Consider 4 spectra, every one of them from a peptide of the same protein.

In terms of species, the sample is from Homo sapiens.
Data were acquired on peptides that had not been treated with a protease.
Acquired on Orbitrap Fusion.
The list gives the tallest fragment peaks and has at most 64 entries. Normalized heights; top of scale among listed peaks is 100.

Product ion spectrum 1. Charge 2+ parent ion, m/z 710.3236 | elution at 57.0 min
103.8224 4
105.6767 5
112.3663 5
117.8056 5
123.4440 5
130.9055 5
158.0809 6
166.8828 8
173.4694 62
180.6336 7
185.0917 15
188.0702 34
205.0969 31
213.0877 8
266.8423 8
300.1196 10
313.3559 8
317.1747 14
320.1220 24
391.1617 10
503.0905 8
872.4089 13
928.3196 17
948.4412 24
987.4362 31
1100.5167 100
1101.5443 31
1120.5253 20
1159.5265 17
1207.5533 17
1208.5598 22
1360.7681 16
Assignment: DPSTATREEIDW
Estimated confidence: 99%
What each peak is:
- 205.10: y1
- 320.12: y2
- 948.44: y7
- 1120.53: y9
- 1207.55: y10
- 213.09: b2
- 300.12: b3
- 987.44: b9
- 1100.52: b10
- 185.09: a2
- 1208.56: y10 iso1

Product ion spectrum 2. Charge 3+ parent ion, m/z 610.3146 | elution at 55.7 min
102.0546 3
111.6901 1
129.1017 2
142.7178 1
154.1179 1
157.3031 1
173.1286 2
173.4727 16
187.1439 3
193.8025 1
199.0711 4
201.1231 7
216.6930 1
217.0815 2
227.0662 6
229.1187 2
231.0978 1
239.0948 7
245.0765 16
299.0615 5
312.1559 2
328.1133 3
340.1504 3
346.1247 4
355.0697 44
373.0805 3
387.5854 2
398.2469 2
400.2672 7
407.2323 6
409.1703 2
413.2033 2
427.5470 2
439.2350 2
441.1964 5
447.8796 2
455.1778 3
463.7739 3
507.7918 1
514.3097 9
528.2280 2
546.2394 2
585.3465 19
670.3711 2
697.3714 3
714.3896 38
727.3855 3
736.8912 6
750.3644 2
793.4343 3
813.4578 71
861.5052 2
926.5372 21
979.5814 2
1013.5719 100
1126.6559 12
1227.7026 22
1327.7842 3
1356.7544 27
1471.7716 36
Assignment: EDLDETISIVEANPRK
Estimated confidence: 99%
What each peak is:
- 400.27: y3
- 514.31: y4
- 585.35: y5
- 714.39: y6
- 813.46: y7
- 407.23: y7++
- 926.54: y8
- 463.77: y8++
- 1013.57: y9
- 1126.66: y10
- 1227.70: y11
- 1356.75: y12
- 1471.77: y13
- 245.08: b2
- 129.10: y1-H2O
- 727.39: y13-H2O++
- 227.07: b2-H2O
- 340.15: b3-H2O
- 455.18: b4-H2O
- 102.05: a1
- 217.08: a2
- 173.13: int. IS-CO
- 201.12: int. IS
- 229.12: int. DL
- 231.10: int. ET
- 328.11: int. DET-H2O
- 346.12: int. DET

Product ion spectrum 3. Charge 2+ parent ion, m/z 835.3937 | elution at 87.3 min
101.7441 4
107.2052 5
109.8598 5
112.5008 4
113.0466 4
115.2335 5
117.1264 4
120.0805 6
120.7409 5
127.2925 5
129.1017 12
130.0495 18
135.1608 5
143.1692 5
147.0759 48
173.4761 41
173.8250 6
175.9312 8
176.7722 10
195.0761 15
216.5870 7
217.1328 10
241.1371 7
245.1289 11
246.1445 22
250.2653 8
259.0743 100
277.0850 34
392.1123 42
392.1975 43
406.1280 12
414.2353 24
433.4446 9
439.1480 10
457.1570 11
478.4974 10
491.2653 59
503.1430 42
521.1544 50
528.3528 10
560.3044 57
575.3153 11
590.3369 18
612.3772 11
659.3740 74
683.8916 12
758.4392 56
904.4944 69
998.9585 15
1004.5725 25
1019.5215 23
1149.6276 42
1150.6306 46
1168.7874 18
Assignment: (ac)-SM(ox)EDPFFVVKGEVQ
Estimated confidence: 99%
What each peak is:
- 147.08: y1
- 246.14: y2
- 560.30: y5
- 659.37: y6
- 758.44: y7
- 1149.63: y10
- 575.32: y10++
- 130.05: b1
- 277.09: b2
- 406.13: b3
- 521.15: b4
- 259.07: b2-H2O
- 457.16: b4-CH4SO
- 503.14: b4-H2O
- 217.13: int. PF-CO
- 245.13: int. PF
- 392.11: int. M(ox)ED
- 392.20: int. PFF
- 414.24: int. VKGE
- 491.27: int. PFFV
- 590.34: int. PFFVV
- 120.08: F immonium
- 1150.63: y10 iso1

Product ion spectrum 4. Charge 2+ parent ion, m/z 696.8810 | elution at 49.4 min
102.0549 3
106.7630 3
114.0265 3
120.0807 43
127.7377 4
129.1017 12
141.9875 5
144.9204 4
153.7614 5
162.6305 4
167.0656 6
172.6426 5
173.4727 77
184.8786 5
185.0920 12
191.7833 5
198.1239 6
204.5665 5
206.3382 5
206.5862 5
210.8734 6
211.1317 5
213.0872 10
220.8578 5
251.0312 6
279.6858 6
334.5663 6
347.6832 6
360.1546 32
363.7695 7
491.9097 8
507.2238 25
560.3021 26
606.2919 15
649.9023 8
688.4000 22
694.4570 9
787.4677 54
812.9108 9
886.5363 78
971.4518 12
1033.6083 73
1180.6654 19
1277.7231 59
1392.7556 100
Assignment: DPFFVVKGEVQK
Estimated confidence: 99%
What each peak is:
- 560.30: y5
- 688.40: y6
- 787.47: y7
- 886.54: y8
- 1033.61: y9
- 1180.67: y10
- 1277.72: y11
- 213.09: b2
- 360.15: b3
- 507.22: b4
- 606.29: b5
- 129.10: y1-H2O
- 185.09: a2
- 1392.76: p
- 102.05: E immonium
- 120.08: F immonium

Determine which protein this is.
Syntaxin-6 (STX6, O43752).

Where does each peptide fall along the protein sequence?
SMEDPFFVVKGEVQ (2-15), DPFFVVKGEVQK (5-16), DPSTATREEIDW (34-45), EDLDETISIVEANPRK (62-77).

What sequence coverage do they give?
They cover 43 of 255 residues (17%).